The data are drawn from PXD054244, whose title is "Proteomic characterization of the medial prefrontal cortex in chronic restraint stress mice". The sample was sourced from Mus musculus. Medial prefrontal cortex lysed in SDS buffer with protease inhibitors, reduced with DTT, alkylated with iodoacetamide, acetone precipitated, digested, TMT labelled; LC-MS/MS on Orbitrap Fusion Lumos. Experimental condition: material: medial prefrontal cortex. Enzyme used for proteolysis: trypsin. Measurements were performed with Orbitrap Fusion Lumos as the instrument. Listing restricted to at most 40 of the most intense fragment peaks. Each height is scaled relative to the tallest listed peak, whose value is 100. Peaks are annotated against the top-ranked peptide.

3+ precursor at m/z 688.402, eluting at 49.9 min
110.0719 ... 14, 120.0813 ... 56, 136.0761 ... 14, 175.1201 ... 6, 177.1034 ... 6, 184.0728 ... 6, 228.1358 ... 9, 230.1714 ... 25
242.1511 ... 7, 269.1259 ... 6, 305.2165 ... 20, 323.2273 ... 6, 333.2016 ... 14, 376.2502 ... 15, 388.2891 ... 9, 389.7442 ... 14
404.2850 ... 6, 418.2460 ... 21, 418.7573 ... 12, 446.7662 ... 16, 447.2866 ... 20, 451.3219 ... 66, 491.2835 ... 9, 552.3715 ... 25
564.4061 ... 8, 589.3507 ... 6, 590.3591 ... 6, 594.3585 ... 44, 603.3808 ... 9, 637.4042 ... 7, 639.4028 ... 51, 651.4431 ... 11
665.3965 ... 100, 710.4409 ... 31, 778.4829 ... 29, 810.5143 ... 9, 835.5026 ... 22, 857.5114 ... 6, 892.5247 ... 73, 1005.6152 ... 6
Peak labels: 451.3219 y1 +K(tmtpro), 552.3715 y2 +T, 639.4028 y3 +S, 710.4409 y4 +A, 857.5114 y5 +F, 376.2502 b1 +(tmtpro)-A, 447.2866 b2 +A, 594.3585 b3 +F, 665.3965 b4 +A, 778.4829 b5 +L, 835.5026 b6 +G, 892.5247 b7 +G, 1005.6152 b8 +L, 637.4042 a4, 228.1358 int(LGG), 242.1511 int(ALG), 120.0813 imm F, 305.2165 intact tag
Candidate: (tmtpro)-AAFALGGLGSGFASTK(tmtpro)
Assignment confidence: very high, 99%
Modifications: a TMTpro tag on the N-terminus and a TMTpro tag on K16 | Molecular formula: C82[13C]14H153N19[15N]4O26 | Monoisotopic mass: 2062.1708 Da | Explained intensity: 72% | Bond coverage: 13 of 15 | Source protein: Multifunctional protein CAD (Cad, B2RQC6) | Location: 556-571 | Order taken from the database: G9-G11